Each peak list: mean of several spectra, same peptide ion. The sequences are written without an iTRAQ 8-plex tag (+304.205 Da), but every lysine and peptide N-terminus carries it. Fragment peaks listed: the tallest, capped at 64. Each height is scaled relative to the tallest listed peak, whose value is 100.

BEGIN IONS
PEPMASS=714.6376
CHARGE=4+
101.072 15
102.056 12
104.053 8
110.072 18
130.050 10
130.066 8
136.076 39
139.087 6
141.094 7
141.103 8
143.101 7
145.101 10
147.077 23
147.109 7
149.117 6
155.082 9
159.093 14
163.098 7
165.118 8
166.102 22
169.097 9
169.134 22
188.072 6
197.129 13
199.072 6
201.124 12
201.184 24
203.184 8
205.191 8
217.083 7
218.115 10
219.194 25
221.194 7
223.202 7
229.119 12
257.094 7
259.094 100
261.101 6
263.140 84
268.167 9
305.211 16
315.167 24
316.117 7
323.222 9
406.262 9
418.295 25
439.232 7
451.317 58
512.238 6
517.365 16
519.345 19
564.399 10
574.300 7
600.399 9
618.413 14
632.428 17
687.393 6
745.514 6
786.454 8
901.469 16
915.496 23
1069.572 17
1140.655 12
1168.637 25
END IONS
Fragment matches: 451.32 y1 +K; 564.40 y2 +L; 406.26 b1 +T; 519.35 b2 +L; 632.43 b3 +I; 745.51 b4 +L; 901.47 b13(2+); 102.06 imm E; 110.07 imm H; 305.21 whole tag
Leading candidate: TLILNN[Deamidated]LEFDHADIFDDLK (45%) or TLILN[Deamidated]NLEFDHADIFDDLK (45%)
These differ only in where the modification sits.
Protein: UDP-N-acetylmuramate--L-alanyl-gamma-D-glutamyl-meso-2,6-diaminoheptandioate ligase (mpl, P37773)

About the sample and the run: Biological source: Escherichia coli. Frag. method: HCD.